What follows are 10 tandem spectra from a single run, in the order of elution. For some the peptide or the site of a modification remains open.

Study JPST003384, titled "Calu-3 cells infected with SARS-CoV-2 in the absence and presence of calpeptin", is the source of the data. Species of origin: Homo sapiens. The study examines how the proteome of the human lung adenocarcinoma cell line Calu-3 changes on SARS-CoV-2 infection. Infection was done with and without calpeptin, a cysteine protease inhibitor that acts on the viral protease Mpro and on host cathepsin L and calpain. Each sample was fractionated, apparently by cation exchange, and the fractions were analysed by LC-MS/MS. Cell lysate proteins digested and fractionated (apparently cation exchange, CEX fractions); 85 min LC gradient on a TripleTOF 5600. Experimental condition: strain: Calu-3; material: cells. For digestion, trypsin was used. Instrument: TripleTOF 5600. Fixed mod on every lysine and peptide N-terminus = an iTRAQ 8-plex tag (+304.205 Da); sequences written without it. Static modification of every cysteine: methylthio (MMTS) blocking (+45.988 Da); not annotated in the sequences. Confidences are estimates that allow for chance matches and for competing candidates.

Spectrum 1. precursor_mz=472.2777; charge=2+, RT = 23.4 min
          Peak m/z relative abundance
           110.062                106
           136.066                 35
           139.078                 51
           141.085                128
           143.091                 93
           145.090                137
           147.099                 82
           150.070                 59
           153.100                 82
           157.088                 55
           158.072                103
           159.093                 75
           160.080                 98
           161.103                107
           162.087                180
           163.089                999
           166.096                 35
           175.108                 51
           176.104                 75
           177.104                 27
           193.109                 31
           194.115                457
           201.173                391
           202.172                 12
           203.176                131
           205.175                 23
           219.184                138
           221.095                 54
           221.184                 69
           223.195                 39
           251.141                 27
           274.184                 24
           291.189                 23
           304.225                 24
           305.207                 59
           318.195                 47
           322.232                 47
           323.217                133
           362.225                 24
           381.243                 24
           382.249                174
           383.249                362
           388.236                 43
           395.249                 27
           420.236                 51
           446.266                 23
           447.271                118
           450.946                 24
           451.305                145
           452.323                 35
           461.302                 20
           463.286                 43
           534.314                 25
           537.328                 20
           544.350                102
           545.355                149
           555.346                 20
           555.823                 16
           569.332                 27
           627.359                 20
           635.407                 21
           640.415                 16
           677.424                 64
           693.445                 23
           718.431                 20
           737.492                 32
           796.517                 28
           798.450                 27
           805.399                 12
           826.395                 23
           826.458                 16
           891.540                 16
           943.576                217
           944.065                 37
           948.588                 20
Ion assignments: none made
Suggested sequence: none found

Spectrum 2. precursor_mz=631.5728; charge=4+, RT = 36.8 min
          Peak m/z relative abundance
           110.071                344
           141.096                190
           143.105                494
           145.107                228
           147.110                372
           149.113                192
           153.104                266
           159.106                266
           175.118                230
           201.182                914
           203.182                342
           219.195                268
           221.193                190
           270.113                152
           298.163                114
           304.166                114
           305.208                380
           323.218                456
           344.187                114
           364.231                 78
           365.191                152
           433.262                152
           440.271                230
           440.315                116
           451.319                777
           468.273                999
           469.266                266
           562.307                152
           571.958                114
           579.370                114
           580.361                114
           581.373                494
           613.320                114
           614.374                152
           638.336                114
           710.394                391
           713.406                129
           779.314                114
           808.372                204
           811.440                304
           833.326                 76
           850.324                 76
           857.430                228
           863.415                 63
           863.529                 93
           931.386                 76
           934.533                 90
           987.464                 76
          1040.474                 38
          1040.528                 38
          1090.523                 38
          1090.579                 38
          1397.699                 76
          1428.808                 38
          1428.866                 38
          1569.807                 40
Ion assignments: 451.319 -> y1, 579.370 -> y2, 934.533 -> y5, 808.372 -> y11²⁺, 468.273 -> b1, 710.394 -> b3, 811.440 -> b4, 440.271 -> a1, 110.071 -> Imm-H, 305.208 -> intact tag
Suggested sequence: YLETPGDENEHAHFQK
Probability correct: 80%

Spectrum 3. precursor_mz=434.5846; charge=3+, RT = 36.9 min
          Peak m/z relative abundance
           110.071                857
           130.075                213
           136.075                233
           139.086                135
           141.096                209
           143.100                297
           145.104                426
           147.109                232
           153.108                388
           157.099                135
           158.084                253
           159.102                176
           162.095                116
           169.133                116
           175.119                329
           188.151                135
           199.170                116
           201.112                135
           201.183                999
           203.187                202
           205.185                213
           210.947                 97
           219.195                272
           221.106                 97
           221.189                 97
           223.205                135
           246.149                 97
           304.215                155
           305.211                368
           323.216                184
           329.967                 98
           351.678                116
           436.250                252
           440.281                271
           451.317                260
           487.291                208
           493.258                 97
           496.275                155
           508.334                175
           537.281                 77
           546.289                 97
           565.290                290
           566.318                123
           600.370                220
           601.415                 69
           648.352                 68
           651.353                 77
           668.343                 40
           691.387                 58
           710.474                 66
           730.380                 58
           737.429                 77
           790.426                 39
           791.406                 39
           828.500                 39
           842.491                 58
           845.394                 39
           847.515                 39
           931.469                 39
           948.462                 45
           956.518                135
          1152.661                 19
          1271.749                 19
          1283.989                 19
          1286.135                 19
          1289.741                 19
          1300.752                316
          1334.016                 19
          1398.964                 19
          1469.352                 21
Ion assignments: 175.119 -> y1, 487.291 -> y4, 600.370 -> y5, 737.429 -> y6, 436.250 -> b1, 565.290 -> b2, 351.678 -> b3²⁺, 110.071 -> Imm-H, 305.211 -> intact tag
Suggested sequence: MEHLAQLR
Probability correct: 30%

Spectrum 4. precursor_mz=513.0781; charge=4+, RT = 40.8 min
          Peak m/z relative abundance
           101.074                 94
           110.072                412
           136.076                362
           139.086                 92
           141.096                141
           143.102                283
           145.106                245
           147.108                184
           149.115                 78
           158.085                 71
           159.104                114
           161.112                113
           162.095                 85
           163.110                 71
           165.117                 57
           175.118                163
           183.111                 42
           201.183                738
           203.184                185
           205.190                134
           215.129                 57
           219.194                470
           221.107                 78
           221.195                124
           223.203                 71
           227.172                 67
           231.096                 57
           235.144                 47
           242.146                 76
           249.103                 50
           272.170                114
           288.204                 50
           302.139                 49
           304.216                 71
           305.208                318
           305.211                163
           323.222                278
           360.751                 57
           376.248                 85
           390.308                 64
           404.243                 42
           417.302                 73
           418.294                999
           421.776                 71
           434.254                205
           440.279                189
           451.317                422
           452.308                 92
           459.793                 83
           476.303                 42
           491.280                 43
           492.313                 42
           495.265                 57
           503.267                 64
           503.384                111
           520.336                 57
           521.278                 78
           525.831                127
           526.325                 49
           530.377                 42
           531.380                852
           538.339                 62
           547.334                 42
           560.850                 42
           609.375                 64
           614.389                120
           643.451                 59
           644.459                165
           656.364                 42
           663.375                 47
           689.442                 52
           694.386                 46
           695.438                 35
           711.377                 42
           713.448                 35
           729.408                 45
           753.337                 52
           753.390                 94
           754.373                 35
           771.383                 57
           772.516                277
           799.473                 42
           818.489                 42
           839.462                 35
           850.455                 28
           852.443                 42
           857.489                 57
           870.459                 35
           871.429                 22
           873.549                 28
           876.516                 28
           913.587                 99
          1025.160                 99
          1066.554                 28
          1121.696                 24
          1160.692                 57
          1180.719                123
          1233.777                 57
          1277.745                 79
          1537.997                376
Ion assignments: none made
Suggested sequence: unidentified

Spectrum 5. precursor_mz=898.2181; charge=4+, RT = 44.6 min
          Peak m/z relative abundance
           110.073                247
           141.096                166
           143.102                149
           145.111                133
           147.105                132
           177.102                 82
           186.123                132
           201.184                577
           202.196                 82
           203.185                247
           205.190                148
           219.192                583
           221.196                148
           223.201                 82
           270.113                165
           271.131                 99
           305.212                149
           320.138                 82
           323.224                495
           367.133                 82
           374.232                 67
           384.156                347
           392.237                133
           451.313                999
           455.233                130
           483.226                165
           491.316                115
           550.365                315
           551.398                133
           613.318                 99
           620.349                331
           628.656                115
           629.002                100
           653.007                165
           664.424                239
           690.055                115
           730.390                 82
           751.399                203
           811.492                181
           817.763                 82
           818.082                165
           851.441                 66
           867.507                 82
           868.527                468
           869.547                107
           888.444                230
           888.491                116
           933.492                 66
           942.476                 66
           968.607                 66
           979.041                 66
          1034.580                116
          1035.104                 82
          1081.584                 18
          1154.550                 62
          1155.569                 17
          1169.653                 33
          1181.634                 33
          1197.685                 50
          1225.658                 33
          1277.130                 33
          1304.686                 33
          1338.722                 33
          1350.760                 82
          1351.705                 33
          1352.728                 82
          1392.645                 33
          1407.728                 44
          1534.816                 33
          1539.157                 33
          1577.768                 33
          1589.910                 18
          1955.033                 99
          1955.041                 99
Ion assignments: none made
Suggested sequence: unidentified

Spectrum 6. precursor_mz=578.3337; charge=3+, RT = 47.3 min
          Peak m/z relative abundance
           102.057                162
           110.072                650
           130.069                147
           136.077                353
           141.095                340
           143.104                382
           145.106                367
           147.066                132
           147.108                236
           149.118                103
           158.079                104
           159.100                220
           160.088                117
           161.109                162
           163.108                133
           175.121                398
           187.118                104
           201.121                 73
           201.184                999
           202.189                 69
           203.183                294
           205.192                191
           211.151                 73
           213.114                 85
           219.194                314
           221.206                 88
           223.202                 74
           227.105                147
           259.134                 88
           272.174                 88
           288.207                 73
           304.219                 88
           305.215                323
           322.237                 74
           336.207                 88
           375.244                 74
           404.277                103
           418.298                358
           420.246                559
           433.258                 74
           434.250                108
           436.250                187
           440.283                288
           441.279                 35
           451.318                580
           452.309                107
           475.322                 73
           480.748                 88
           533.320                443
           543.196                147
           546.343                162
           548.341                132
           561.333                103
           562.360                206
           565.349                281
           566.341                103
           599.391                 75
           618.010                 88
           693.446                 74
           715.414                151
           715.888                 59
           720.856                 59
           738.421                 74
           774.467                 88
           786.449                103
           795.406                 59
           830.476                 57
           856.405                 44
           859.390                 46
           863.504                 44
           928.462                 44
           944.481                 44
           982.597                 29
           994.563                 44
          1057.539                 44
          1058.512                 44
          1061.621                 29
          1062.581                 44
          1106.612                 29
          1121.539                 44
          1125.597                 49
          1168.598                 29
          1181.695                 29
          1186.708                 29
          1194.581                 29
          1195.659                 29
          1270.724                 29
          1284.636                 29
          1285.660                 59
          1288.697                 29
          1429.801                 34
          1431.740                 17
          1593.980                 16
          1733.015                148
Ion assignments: none made
Suggested sequence: unassigned

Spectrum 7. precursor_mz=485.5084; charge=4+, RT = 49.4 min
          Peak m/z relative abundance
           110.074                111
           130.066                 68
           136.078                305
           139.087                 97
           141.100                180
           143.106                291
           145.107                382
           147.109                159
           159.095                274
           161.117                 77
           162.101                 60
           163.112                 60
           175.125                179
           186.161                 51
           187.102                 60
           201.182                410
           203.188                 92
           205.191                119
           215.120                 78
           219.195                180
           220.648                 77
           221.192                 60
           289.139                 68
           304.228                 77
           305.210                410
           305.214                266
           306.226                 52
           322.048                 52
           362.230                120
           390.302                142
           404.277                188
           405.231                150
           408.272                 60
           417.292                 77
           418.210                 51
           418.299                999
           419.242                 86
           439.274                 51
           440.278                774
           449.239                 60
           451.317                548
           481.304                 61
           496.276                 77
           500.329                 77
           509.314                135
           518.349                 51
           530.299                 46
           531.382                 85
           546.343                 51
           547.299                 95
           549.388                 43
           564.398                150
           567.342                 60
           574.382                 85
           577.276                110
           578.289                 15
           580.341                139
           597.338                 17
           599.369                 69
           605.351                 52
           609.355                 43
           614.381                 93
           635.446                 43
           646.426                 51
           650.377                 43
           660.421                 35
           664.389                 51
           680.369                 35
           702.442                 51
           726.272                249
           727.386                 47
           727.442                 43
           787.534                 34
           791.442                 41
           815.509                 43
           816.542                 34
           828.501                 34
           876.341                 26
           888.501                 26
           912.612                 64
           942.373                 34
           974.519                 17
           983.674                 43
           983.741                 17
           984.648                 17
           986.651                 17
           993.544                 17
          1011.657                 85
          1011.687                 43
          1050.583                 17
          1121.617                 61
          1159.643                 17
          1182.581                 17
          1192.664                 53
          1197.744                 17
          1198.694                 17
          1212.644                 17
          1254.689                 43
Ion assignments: none made
Suggested sequence: no confident match

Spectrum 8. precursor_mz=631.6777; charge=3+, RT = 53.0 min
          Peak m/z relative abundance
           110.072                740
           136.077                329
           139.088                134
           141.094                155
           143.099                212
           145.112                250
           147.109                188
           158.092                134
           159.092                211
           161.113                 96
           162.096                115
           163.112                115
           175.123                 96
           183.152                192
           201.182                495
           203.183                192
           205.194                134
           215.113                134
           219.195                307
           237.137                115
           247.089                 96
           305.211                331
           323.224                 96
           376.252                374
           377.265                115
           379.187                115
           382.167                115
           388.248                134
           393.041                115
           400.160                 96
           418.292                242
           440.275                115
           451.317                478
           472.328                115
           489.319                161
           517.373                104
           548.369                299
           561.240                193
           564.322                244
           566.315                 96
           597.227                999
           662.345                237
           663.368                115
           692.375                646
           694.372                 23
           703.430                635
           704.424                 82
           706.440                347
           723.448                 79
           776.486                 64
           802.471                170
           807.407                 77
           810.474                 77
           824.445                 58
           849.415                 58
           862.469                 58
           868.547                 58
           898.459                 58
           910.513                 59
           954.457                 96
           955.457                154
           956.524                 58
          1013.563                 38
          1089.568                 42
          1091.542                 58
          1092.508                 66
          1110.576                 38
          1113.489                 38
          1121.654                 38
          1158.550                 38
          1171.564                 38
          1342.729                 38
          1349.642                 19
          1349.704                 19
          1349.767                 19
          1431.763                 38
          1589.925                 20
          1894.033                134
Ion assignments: 692.375 -> y6, 807.407 -> y7, 954.457 -> y8, 1091.542 -> y9, 376.252 -> b1, 703.430 -> b4, 158.092 -> y1-NH3, 400.160 -> internal-HFD, 110.072 -> Imm-H, 305.211 -> intact tag
Suggested sequence: AIVDVHFDPTTAFR
Probability correct: 80%

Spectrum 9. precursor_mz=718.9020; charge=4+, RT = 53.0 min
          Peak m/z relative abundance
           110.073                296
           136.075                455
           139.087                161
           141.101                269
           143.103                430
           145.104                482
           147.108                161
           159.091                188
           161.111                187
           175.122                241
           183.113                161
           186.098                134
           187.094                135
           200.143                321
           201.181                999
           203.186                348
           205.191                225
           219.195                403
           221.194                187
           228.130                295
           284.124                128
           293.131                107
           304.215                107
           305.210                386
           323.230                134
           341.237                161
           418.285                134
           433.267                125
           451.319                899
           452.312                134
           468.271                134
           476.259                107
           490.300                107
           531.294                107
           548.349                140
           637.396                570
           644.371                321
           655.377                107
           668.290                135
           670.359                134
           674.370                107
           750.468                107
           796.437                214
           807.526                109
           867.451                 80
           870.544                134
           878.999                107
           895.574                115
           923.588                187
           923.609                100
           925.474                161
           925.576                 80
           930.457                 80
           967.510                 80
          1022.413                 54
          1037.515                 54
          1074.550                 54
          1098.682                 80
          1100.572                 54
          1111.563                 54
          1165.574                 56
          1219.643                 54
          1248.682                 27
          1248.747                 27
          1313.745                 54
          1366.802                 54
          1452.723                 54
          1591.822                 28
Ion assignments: none made
Suggested sequence: unassigned

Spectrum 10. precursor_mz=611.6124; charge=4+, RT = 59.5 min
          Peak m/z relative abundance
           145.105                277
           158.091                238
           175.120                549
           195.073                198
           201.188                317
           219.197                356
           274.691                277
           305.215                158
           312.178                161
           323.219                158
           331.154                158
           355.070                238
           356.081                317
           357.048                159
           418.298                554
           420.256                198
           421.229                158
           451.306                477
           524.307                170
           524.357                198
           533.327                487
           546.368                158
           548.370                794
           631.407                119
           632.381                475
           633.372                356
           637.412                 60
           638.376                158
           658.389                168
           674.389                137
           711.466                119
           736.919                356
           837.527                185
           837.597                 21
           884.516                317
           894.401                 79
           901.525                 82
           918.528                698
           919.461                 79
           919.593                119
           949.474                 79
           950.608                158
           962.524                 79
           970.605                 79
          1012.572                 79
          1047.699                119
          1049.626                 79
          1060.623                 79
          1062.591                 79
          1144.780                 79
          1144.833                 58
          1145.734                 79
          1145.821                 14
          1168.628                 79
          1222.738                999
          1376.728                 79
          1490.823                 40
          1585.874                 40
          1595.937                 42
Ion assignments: 175.120 -> y1, 312.178 -> y2, 637.412 -> y5, 837.527 -> y7, 950.608 -> y8, 533.327 -> b2, 632.381 -> b3, 158.091 -> y1-NH3
Suggested sequence: DIVINANPASPPLSLLVLHR
Probability correct: 75%